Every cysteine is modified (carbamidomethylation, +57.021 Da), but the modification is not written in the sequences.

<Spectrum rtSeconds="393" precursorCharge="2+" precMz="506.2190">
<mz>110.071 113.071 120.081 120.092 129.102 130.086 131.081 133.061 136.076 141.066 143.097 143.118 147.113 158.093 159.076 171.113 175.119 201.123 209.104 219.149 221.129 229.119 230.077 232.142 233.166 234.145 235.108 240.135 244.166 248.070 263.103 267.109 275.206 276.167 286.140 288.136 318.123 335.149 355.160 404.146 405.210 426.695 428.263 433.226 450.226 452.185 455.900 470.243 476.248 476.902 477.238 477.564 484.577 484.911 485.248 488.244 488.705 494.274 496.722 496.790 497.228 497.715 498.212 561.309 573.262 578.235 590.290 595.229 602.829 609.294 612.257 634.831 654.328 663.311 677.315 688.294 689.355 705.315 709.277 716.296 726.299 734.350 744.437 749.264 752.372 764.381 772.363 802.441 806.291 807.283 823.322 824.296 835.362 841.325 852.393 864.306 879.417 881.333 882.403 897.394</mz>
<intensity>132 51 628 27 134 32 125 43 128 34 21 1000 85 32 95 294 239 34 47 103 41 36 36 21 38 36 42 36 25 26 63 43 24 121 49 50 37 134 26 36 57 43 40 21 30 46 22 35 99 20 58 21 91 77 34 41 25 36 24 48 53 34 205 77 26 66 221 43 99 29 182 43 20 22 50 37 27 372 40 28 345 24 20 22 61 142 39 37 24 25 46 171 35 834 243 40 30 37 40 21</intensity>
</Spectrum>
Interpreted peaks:
175.119 → y1 +R
335.149 → y2 +C
498.212 → y3 +Y
612.257 → y4 +N
726.299 → y5 +N
841.325 → y6 +D
171.113 → b2 +GL
286.140 → b3 +D
158.093 → y1-NH3
318.123 → y2-NH3
595.229 → y4-NH3
709.277 → y5-NH3
823.322 → y6-H2O
824.296 → y6-NH3
143.118 → a2
201.123 → internal LD-CO
229.119 → internal LD
230.077 → internal DN
136.076 → Imm-Y
Suggested sequence: GLDNNYCR
Match confidence: 99%
PTMs: only the fixed ones
Chemical formula: C40H62N14O15S
Precursor mass error: -0.5 ppm
Intensity explained: 43%
Cleavages seen: 6 of 7
Observed mass: 1010.423 Da
Residues the ladder does not order: G1-L2
Looks chimeric with: GTFDNAETR/2 at m/z 505.73, with b2 159.076, y2 276.167, y3 405.210, y4 476.248, y5 590.290, y6 705.315

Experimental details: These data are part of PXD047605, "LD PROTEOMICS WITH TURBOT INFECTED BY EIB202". Derived from Scophthalmus maximus. The digesting enzyme was trypsin. Setup: Q Exactive HF, HCD.